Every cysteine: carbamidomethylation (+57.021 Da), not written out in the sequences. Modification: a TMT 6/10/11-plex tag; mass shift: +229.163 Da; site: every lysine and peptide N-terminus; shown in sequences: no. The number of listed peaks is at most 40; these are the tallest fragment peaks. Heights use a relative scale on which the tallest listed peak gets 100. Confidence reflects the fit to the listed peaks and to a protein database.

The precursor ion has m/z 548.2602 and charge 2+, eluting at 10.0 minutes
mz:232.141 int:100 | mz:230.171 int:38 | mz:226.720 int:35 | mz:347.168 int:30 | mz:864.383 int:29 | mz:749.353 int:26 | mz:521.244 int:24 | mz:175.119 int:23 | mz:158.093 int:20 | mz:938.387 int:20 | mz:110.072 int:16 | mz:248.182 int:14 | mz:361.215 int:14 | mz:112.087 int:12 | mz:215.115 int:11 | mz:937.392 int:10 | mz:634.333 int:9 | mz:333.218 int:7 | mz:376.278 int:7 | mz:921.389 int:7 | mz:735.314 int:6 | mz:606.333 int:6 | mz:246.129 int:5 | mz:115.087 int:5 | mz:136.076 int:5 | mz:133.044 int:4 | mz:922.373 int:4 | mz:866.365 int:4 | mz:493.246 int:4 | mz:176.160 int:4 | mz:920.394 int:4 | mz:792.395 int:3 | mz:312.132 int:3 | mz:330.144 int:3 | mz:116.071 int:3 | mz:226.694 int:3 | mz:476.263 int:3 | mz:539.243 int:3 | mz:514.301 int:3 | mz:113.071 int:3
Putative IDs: {"MCLDDGR": 0.45, "MCIDDGR": 0.45}
Leucine and isoleucine cannot be told apart here.
Annotated peaks, taking the likeliest candidate: 175.119: y1, 232.141: y2, 347.168: y3, 735.314: y6, 361.215: b1, 521.244: b2, 634.333: b3, 749.353: b4, 864.383: b5, 158.093: y1-NH3, 215.115: y2-NH3, 330.144: y3-NH3, 333.218: a1, 493.246: a2, 606.333: a3, 112.087: immonium R-NH3, 133.044: immonium C(cam), 230.171: tag ion

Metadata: Material from Arabidopsis thaliana was analysed. Conditions of this sample: material: whole seedlings. Protein digestion was performed with trypsin. The mass spectrometer used was Q Exactive, with HCD as the fragmentation method.